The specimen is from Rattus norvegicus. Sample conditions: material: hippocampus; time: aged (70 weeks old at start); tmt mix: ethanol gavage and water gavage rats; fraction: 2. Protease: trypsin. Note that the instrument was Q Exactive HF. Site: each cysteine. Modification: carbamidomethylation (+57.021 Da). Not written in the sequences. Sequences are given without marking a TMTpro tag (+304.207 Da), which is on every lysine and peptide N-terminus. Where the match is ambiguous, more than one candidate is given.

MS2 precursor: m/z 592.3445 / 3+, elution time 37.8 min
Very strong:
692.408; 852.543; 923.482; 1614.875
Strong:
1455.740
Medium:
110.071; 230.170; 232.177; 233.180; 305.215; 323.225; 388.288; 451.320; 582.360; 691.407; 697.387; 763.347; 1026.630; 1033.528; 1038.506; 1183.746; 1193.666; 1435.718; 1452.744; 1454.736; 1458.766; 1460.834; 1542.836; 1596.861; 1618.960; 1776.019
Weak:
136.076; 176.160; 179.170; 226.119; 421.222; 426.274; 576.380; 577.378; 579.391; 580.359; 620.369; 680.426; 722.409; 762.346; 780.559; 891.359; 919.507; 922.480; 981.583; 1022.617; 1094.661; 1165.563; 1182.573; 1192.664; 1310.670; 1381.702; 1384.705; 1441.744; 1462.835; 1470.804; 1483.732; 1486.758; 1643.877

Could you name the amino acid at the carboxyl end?
Lysine, written K.

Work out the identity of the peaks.
y1 +K 451.320, y2 +M 582.360, y3 +D 697.387, y5 +PE 923.482, y6 +D 1038.506, b2 +KD 852.543, b5 +PED 1193.666, tag ion 305.215

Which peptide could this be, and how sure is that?
KDPEDMK
Confidence: 99%

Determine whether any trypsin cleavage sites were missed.
1 left uncut: after K1.

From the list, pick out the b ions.
b2 and b5.

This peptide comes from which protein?
Isoform 3 of Breast carcinoma-amplified sequence 1 homolog (Bcas1, Q3ZB98-3), residues 304 to 310 (shared; other genes: 1).

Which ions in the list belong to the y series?
y1, y2, y3, y5 and y6.